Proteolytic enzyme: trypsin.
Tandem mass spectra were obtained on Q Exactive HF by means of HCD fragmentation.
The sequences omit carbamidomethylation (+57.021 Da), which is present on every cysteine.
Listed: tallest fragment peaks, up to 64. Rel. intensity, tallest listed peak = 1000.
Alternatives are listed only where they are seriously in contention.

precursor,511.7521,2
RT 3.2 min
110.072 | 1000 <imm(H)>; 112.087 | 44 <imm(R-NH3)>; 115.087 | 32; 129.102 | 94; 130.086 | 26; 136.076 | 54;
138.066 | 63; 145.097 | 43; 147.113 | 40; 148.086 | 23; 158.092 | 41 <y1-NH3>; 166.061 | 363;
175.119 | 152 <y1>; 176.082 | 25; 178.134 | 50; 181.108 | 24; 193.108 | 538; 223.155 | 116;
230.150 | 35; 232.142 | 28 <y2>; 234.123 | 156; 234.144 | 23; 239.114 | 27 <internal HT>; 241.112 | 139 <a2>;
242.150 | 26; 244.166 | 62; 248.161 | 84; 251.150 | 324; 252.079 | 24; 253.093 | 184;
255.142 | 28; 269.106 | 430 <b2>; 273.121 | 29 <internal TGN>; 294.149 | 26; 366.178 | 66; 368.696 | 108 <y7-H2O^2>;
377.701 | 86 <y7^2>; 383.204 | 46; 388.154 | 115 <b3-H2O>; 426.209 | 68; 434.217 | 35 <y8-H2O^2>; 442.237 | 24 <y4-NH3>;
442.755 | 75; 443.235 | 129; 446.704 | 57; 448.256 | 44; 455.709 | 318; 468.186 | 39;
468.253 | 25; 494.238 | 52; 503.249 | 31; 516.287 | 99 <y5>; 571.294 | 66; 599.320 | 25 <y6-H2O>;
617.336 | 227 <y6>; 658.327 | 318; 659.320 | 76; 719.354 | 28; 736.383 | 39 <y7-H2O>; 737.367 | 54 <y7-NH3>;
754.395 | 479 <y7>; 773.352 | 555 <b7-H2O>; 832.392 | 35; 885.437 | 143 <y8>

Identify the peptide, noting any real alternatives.
HMHTGNLGR
Confidence: 0.99
Other candidates: nothing close

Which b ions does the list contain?
b2.

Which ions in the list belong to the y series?
y1, y2, y5, y6, y7 and y8.

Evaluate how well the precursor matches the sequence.
The theoretical m/z is 511.7511, which gives an error of +2.0 ppm.